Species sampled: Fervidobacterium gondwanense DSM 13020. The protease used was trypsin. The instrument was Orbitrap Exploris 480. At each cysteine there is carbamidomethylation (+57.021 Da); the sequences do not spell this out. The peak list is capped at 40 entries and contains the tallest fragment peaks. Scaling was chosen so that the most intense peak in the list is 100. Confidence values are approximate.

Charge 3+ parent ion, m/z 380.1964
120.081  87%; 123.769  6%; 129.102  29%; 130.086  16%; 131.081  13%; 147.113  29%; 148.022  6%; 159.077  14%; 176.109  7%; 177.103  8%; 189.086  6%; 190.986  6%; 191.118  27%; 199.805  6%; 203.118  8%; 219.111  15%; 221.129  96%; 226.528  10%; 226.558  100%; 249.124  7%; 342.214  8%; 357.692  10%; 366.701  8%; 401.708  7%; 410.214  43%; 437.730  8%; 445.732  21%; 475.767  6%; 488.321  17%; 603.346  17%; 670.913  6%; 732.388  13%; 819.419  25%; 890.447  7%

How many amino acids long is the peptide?
The peptide has 10 residues.

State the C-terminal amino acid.
Lysine (K).

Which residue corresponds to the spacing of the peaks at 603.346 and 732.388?
Between the peaks lies a gap of 129.042, matching glutamate (E), for which the residue mass is 129.043.

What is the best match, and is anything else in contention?
- TFASEDKNVK (99%)

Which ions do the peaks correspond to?
147.113 y1 | 488.321 y4 | 603.346 y5 | 732.388 y6 | 366.701 y6++ | 819.419 y7 | 410.214 y7++ | 445.732 y8++ | 249.124 b2 | 129.102 y1-H2O | 130.086 y1-NH3 | 342.214 y3-H2O | 357.692 y6-H2O++ | 221.129 a2 | 131.081 internal-AS-CO | 159.077 internal-AS | 191.118 internal-FA-CO | 219.111 internal-FA | 120.081 imm. F

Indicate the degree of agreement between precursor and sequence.
Since the calculated m/z is 380.1961, the error works out to +0.7 ppm.

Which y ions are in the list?
y1, y4, y5, y6, y7 and y8.

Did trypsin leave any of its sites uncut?
Missed sites: 1, after K7.

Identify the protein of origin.
DUF4350 domain-containing protein (SAMN02745226_00470, A0A1M7S4X4), residues 248 to 257.